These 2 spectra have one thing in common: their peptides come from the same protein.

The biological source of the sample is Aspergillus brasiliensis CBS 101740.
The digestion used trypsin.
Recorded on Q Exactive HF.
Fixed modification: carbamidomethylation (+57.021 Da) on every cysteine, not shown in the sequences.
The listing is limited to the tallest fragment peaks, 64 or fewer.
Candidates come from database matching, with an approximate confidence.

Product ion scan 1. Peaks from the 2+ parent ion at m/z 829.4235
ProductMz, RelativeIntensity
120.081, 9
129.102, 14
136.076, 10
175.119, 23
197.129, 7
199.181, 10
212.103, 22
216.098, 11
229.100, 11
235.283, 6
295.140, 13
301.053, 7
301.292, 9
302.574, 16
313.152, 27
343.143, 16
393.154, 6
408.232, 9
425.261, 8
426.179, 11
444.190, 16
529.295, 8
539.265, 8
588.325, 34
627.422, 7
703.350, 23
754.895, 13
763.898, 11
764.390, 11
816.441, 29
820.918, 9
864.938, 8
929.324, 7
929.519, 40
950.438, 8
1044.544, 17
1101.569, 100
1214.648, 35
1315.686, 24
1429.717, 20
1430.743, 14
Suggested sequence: MPNTLGDLIDYHLR
Confidence: confident, 99%
Marked peaks:
- 175.119: y1
- 425.261: y3
- 588.325: y4
- 703.350: y5
- 816.441: y6
- 929.519: y7
- 1044.544: y8
- 1101.569: y9
- 1214.648: y10
- 1315.686: y11
- 763.898: y13(2+)
- 229.100: b2
- 343.143: b3
- 444.190: b4
- 408.232: y3-NH3
- 754.895: y13-H2O(2+)
- 426.179: b4-H2O
- 539.265: b5-H2O
- 212.103: internal PN
- 216.098: internal NT
- 295.140: internal PNT-H2O
- 313.152: internal PNT
- 136.076: immonium Y

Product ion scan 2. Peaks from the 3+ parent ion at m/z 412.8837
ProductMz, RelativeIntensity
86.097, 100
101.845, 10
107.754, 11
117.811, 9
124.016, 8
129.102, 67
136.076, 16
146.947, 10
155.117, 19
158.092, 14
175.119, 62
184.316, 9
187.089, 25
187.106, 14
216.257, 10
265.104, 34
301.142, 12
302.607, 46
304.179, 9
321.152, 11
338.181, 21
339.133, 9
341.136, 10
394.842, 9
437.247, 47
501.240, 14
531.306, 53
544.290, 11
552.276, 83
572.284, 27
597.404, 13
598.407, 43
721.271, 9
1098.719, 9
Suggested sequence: KWDAALDVYR
Confidence: confident, 99%
Marked peaks:
- 175.119: y1
- 338.181: y2
- 437.247: y3
- 552.276: y4
- 158.092: b2(2+)
- 501.240: b4
- 572.284: b5
- 321.152: y2-NH3
- 86.097: immonium L/I
- 136.076: immonium Y

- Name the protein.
  Nephrocystin 3-like N-terminal domain-containing protein (ASPBRDRAFT_162737, A0A1L9U5M6).